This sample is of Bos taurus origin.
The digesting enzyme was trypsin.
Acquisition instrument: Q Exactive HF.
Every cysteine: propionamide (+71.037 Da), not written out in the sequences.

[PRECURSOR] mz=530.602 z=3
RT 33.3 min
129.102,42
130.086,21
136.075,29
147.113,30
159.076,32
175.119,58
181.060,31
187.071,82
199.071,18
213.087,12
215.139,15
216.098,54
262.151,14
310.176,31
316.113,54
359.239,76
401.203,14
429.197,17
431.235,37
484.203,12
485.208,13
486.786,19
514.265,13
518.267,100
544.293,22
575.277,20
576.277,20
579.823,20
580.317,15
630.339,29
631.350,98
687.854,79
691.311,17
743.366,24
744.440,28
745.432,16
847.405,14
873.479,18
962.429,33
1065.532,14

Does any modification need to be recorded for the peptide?
No, none to report.

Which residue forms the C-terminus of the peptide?
It is lysine (K).

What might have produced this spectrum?
SQDTADRPPQALYK
Assignment confidence: near certain, 99%

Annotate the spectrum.
y_1 147.113
y_2 310.176
y_8++ 486.786
y_9++ 544.293
y_10++ 579.823
y_11++ 630.339
y_12++ 687.854
b_2 216.098
y_1-H2O 129.102
y_1-NH3 130.086
y_13-NH3++ 743.366
b_2-NH3 199.071
Y immonium 136.075
Probable second peptide in the scan: GEEILSGAQR (2+, m/z 530.27): y_1 175.119, b_2 187.071, b_3 316.113, b_4 429.197, y_4 431.235, y_5 518.267, y_6 631.350, y_7 744.440, y_8 873.479